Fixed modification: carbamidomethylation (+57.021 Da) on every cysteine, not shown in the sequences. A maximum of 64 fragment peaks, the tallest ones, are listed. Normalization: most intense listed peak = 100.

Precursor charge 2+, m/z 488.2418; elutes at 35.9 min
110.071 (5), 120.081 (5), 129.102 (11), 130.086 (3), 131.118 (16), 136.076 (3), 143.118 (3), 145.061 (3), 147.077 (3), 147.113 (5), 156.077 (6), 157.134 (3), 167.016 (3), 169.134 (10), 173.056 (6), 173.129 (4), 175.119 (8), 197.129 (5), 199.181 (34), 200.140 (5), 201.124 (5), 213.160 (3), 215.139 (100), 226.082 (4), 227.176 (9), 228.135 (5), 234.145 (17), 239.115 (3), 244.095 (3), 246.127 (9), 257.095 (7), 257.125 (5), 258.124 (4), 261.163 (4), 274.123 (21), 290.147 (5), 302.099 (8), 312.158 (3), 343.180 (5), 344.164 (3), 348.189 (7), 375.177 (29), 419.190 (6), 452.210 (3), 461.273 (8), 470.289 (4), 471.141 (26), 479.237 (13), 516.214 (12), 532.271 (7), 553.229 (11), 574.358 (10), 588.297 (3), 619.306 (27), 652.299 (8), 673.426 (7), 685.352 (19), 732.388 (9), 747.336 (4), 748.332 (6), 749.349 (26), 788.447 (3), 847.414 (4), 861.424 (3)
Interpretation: QDISLEDR (0.90)
Calculated monoisotopic mass: 974.4669 Da; Precursor error: +2.2 ppm; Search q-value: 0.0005; Measured neutral mass: 974.469 Da; Specificity: one end was not made by the enzyme
Fragment annotation:
m/z 175.119: y1
m/z 290.147: y2
m/z 419.190: y3
m/z 532.271: y4
m/z 619.306: y5
m/z 732.388: y6
m/z 847.414: y7
m/z 244.095: b2
m/z 258.124: y4-NH3(2+)
m/z 226.082: b2-H2O
m/z 479.237: parent-H2O(2+)

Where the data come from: Material from Danio rerio was analysed. The sample: material: gut; genotype: wild type. Protease used: trypsin. Instrument = Orbitrap Exploris 480; fragmentation = HCD.